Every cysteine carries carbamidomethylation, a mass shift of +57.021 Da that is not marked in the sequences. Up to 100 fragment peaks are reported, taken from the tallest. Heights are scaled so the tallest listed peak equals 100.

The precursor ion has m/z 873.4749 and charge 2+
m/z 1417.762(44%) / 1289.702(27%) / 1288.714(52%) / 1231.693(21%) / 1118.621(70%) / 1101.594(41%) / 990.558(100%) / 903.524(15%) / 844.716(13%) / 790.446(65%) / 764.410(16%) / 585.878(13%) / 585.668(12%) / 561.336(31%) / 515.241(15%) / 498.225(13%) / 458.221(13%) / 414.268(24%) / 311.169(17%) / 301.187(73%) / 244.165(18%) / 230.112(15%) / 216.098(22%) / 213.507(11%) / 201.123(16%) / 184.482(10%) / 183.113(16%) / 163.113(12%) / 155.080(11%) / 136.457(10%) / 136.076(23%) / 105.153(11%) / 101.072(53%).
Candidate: LSQEGLQSITQFIGPK - 0.99
Error: -0.4 ppm; Matched intensity: 84%; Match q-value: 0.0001; Residues whose order the peaks leave open: L1-S2, T10-Q11, P15-K16
Explained peaks:
ion	m/z
imm(Q)	101.072
int(GP)	155.080
b2-H2O	183.113
b2	201.123
int(SQ)	216.098
int(TQ)	230.112
y2	244.165
y3	301.187
b3-H2O	311.169
y4	414.268
b4	458.221
b5-NH3	498.225
b5	515.241
y5	561.336
y14-H2O^2+	764.410
y7	790.446
y8	903.524
y9	990.558
y10-NH3	1101.594
y10	1118.621
y11	1231.693
y12	1288.714
y13	1417.762

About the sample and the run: Proteolysis was carried out with trypsin. Acquisition details: instrument Q Exactive, fragmentation HCD.